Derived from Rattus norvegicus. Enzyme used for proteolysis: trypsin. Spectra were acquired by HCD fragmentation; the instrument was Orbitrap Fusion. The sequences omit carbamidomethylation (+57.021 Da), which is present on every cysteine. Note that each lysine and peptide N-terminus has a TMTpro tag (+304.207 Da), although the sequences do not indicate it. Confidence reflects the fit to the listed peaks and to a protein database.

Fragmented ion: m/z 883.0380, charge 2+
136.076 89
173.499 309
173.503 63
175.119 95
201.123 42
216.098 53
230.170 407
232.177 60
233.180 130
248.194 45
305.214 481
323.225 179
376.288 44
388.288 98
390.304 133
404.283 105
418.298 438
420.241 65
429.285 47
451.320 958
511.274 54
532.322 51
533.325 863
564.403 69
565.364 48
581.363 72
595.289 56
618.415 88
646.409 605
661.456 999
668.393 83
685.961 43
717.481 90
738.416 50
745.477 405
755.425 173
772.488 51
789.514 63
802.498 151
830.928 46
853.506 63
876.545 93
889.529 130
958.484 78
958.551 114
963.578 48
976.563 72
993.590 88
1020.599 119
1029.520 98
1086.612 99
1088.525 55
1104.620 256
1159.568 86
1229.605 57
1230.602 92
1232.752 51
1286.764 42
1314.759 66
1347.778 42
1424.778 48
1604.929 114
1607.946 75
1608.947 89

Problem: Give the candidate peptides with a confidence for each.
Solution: LDLVGSSQPIK
Probability correct: 0.99

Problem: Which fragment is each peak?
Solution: y1+ = 451.320; y2+ = 564.403; y3+ = 661.456; y4+ = 789.514; y5+ = 876.545; y6+ = 963.578; y7+ = 1020.599; y9+ = 1232.752; y10+ = 1347.778; b1+ = 418.298; b2+ = 533.325; b3+ = 646.409; b4+ = 745.477; b5+ = 802.498; b6+ = 889.529; b7+ = 976.563; b8+ = 1104.620; b10+ = 1314.759; y4-NH3+ = 772.488; b7-H2O+ = 958.551; b8-H2O+ = 1086.612; a1+ = 390.304; a3+ = 618.415; a4+ = 717.481; a10+ = 1286.764; internal SQ = 216.098; whole tag = 305.214

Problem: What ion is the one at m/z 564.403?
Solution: m/z 564.403 is y2+: the last 2 residues (IK), charge 1+.

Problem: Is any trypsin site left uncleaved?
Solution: No missed sites.

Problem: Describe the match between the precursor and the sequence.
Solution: Calculated m/z: 883.0394; error: -1.6 ppm.

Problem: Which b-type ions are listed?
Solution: b1, b2, b3, b4, b5, b6, b7, b8 and b10.